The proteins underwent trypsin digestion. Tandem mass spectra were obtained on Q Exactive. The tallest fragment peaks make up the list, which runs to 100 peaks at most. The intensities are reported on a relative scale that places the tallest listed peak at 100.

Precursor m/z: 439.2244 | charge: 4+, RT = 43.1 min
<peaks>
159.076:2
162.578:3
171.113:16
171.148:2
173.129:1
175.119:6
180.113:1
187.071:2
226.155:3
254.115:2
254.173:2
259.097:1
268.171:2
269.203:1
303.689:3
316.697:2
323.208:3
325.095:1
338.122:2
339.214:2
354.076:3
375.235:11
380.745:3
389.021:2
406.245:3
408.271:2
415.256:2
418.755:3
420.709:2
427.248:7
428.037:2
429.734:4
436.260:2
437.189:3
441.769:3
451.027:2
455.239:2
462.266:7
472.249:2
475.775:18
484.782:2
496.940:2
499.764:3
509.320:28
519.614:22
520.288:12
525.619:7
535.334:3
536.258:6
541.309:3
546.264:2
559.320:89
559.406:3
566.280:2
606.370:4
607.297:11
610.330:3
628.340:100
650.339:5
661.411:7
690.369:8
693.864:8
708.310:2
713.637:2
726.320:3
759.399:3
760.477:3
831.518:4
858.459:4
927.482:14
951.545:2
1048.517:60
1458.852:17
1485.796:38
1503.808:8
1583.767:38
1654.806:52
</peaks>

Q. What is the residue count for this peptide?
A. It has 15 residues.

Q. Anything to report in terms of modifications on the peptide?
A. Yep: phosphorylation on T6 and phosphorylation on S10.

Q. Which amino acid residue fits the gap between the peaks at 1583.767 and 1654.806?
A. A gap of 71.039 fits alanine (A), residue mass 71.037.

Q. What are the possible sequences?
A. VAVVRT[Phospho]PPKS[Phospho]PSSLR, 0.99

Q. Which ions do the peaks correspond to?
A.
y6-H3PO4: 628.340
y5: 559.320
y9: 1048.517
y14: 1654.806
y13-H3PO4: 1485.796
y13: 1583.767
y9-H3PO4++: 475.775
b2: 171.113
y3: 375.235
y12-H3PO4++: 693.864
y4: 462.266
y8-H3PO4++: 427.248
internal-VVRT[Phospho]: 536.258
y1: 175.119
internal-PPK: 323.208
y5-H2O: 541.309
internal-PK: 226.155
internal-VRT[Phospho]: 437.189
y6: 726.320
y10-H3PO4++: 566.280
y6-H2O: 708.310
internal-RT[Phospho]: 338.122
b5-H2O++: 254.173